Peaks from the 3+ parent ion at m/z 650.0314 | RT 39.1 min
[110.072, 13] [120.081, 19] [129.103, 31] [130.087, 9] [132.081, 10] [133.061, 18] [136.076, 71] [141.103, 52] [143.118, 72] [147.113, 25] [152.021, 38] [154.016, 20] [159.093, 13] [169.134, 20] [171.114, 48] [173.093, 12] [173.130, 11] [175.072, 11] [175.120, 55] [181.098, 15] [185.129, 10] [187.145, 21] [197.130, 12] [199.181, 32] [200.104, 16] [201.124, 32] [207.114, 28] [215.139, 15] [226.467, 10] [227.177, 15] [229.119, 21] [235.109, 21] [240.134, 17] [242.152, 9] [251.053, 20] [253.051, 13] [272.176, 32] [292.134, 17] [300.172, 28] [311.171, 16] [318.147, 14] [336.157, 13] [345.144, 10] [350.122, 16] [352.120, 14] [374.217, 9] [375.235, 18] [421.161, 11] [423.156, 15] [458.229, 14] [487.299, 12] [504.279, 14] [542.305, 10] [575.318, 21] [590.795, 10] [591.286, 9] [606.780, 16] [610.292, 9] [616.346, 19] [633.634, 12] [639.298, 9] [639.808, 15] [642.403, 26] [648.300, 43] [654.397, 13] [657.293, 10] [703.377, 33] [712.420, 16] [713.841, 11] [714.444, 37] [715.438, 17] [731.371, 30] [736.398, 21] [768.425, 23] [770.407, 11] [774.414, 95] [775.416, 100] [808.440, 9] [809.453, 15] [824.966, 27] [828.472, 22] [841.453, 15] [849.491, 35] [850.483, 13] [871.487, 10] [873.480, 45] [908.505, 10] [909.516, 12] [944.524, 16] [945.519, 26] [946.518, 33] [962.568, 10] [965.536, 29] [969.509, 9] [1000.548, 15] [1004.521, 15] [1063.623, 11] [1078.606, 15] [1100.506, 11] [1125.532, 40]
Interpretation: LWITNEIIHNPTVNKR
Confidence: 60%
Alternative assignments: IWITNEIIHNPTVNKR (confidence 25%)
The sequence fits with Ile and with Leu.
Measured neutral mass: 1947.072 Da
Annotation, taking the likeliest candidate:
y1: 175.120
y7: 828.472
y8: 965.536
y9: 1078.606
y13²⁺: 768.425
y14²⁺: 824.966
b2: 300.172
a2: 272.176
imm(H): 110.072
imm(W): 159.093

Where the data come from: Digest: trypsin. Ions fragmented via HCD.